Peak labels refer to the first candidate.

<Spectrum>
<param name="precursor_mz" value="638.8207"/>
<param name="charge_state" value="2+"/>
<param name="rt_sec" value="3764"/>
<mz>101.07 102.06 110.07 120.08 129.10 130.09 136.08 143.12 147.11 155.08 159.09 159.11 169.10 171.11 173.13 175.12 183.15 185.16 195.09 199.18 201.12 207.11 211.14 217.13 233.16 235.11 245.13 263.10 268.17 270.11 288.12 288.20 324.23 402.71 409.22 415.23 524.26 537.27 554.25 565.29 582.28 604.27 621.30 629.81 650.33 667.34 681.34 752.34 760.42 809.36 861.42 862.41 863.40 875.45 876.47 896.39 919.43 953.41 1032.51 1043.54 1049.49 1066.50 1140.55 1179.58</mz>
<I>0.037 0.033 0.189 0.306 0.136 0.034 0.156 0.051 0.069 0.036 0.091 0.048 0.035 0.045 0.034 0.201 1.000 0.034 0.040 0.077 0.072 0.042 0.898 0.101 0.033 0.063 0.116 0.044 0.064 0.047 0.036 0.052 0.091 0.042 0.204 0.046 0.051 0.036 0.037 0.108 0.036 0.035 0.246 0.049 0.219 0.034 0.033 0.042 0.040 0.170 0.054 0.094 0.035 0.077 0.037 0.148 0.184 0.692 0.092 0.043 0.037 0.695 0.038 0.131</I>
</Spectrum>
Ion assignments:
- y1, 175.12
- y3, 409.22
- y5, 621.30
- y6, 752.34
- y7, 809.36
- y8, 896.39
- y9, 953.41
- y10, 1066.50
- y11, 1179.58
- b2, 211.14
- b3, 324.23
- y5-NH3, 604.27
- a2, 183.15
- parent-H2O²⁺, 629.81
- internal-LG-CO, 143.12
- internal-LG, 171.11
- internal-AY-CO, 207.11
- internal-AY, 235.11
- imm Y, 136.08
Best candidate: PLLGSGMPDAYR
Confidence: firm, 99%
Modifications: none | Molecular formula: C56H89N15O17S | Calculated monoisotopic mass: 1275.6282 Da | Error: -1.0 ppm | Intensity explained: 61% | Protein: Pyrophosphate--fructose 6-phosphate 1-phosphotransferase (pfp, A0ABX6EL37) | Position in protein: 383-394

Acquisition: The specimen is from Methylocystis hydrogenophila. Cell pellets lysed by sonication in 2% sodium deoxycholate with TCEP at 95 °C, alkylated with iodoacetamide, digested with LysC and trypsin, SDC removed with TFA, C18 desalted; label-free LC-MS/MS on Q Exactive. Sample details: strain: SC2; material: cells. Cleaved with trypsin. Acquisition was done on Q Exactive.